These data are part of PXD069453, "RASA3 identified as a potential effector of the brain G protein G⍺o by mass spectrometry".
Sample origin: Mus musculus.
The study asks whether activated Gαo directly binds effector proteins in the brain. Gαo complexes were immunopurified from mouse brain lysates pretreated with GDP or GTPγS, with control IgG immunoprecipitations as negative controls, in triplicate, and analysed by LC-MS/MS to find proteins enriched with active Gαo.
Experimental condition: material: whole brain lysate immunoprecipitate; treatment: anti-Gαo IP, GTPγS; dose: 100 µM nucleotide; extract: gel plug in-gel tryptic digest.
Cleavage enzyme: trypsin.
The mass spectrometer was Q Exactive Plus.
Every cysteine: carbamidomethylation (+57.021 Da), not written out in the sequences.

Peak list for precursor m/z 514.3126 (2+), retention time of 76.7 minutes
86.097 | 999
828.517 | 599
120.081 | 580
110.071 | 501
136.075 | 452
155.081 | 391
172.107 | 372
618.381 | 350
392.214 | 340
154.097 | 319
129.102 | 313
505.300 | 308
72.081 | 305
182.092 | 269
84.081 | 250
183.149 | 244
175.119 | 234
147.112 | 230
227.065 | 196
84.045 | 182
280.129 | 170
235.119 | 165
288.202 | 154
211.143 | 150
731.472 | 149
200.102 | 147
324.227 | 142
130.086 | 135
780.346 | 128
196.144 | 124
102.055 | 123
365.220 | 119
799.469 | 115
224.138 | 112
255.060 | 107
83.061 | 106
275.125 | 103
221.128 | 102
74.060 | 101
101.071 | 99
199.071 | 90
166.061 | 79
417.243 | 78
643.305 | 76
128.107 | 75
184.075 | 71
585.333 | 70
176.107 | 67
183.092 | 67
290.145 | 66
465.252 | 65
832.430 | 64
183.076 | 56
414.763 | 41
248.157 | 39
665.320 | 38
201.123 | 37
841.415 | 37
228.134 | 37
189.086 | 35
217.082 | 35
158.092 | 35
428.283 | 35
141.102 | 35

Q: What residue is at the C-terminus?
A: Lysine, K.

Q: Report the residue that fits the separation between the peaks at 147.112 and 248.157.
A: Gap of 101.045 observed, consistent with residue mass 101.048 for threonine (T).

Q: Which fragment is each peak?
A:
immonium T: 74.060
immonium Q-NH3: 84.045
immonium K-NH3: 84.081
immonium L/I: 86.097
a1+: 101.071
y1-H2O+: 129.102
y1-NH3+: 130.086
y1+: 147.112
a2+: 172.107
b2-H2O+: 182.092
b2-NH3+: 183.076
b2+: 200.102
y2+: 248.157
b3-NH3+: 280.129
int. PLL: 324.227
y4+: 392.214
y8++: 414.763
y5+: 505.300
y6+: 618.381
y7+: 731.472
y8+: 828.517

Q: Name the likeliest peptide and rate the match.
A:
#1 QAPLLIGSTK (confidence 99%)

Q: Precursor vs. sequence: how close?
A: From the calculated m/z, 514.3109, an error of +3.2 ppm follows.